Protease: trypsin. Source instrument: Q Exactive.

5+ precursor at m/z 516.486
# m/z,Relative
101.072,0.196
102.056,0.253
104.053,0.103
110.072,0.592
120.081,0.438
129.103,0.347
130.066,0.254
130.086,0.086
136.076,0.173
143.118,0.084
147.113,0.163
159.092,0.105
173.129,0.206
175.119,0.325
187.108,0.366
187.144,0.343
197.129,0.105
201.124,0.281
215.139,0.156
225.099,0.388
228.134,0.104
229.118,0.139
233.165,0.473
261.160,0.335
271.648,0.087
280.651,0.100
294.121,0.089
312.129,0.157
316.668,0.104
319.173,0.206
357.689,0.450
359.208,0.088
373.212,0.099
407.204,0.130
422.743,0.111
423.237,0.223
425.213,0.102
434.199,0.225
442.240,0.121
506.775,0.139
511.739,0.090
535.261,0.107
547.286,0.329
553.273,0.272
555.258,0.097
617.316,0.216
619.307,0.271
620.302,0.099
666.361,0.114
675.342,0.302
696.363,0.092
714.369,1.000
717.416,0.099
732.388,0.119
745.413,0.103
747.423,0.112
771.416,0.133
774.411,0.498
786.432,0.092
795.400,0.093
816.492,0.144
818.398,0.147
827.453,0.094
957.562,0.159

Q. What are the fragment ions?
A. 714.369: y6, 110.072: Imm-H, 357.689: y6(2+), 120.081: Imm-F, 225.099: b2, 175.119: y1, 201.124: internal SL, 553.273: b5, 102.056: Imm-E, 423.237: y3, 617.316: y5, 173.129: internal SL-CO, 101.072: Imm-Q, 312.129: b3, 771.416: b14(2+), 407.204: b4-H2O, 666.361: b6, 535.261: b5-H2O, 425.213: b4, 280.651: y4(2+), 827.453: y7, 795.400: b7, 696.363: y6-H2O, 786.432: y14(2+), 294.121: b3-H2O, 271.648: y4-H2O(2+)

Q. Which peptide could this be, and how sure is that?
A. SHSLQLELVHRPSGPIIPGHTFR
Probability: 0.99

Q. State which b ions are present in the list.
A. b2, b3, b4, b5, b6, b7 and b14.

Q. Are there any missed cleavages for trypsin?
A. Count: 0.

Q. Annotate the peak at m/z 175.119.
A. The peak at m/z 175.119 is the ion y1, which here means the last residue (R), charge 1+.